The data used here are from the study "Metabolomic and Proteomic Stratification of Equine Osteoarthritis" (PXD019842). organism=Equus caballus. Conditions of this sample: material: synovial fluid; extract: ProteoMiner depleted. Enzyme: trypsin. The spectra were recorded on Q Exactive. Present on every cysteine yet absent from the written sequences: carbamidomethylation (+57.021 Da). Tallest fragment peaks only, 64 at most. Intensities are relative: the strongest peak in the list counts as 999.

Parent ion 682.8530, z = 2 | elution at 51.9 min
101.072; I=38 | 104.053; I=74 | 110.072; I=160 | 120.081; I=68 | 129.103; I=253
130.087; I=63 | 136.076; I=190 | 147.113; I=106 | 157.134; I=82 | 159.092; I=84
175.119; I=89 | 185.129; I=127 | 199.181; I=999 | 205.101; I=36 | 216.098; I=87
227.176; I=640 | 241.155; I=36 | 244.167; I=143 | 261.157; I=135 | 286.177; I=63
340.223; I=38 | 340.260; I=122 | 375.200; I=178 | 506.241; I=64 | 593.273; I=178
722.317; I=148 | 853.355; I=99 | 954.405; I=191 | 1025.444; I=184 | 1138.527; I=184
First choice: LILATMESMNGGK
Estimated confidence: confident
PTMs: none
Formula: C57H101N15O19S2
Explained intensity: 80%
Backbone bonds with an ion: 10 of 12
Source protein: Aldehyde dehydrogenase 1A1 (ALDH1A1, P15437)
Organism: Equus caballus
Order taken from the database: none
Peak identities:
- M immonium, 104.053
- y1-H2O, 129.103
- y1-NH3, 130.087
- y1, 147.113
- internal LA-CO, 157.134
- internal LA, 185.129
- a2, 199.181
- b2, 227.176
- y3, 261.157
- internal LAT, 286.177
- b3, 340.260
- y4, 375.200
- y5, 506.241
- y6, 593.273
- y7, 722.317
- y8, 853.355
- y9, 954.405
- y10, 1025.444
- y11, 1138.527